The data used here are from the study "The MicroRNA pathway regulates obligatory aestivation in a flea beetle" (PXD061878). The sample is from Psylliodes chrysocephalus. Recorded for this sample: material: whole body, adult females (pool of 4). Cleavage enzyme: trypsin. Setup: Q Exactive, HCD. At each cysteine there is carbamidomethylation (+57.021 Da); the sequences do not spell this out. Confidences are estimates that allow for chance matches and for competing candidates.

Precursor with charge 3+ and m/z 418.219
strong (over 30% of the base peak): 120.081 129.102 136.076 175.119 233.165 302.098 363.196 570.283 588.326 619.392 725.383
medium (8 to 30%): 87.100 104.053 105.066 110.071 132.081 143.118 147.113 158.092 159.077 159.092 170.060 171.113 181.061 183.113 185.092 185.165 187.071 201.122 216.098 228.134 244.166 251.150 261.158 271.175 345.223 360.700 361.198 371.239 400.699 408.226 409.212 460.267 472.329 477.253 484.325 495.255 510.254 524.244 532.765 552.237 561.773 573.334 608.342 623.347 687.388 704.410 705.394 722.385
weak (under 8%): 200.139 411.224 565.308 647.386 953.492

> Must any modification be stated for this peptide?
No, none.

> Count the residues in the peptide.
Its length is 10 residues.

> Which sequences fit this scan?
{"IGEDIHQVWR": "confident, 99%"}

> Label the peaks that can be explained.
175.12: y1
361.20: y2
460.27: y3
588.33: y4
725.38: y5
363.20: y5++
953.49: y7
477.25: y7++
570.28: y9++
171.11: b2
158.09: y1-NH3
411.22: y6-NH3++
532.77: y8-H2O++
561.77: y9-NH3++
510.25: b5-H2O
143.12: a2
302.10: int(GED)
110.07: imm H
159.09: imm W

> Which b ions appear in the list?
b2.